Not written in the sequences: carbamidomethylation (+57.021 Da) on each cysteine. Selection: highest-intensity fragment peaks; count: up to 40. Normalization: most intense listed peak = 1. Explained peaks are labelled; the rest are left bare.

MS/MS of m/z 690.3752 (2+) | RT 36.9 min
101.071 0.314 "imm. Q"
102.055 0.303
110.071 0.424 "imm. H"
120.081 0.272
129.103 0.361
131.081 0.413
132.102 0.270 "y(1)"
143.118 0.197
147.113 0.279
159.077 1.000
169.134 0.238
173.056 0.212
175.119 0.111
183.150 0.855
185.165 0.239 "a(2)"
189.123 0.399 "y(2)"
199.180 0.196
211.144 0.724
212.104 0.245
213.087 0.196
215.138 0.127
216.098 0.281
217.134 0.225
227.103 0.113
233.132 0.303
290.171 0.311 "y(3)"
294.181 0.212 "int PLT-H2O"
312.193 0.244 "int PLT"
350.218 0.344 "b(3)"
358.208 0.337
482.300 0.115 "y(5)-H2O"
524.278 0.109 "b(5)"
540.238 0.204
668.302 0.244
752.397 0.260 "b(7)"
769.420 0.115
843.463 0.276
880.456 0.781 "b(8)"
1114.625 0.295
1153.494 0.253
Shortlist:
* IVHSSLDQPLTGL, probability 99%
Mods: none | Chemical formula: C61H102N16O20 | Calculated mass: 1378.7456 Da | Precursor mass error: -7.1 ppm | Share of listed intensity explained: 32% | Bonds covered: 7 of 12 | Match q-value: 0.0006 | Neutral mass: 1378.736 Da | Order not shown by the fragments: I1-H3, L6-D7, P9-L10

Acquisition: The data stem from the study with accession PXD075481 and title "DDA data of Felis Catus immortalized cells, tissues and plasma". organism=Felis catus. Sample details: material: brain tissue; health: healthy. Digestion was done with trypsin. Peptides were fragmented with HCD and the spectra were recorded on Q Exactive HF.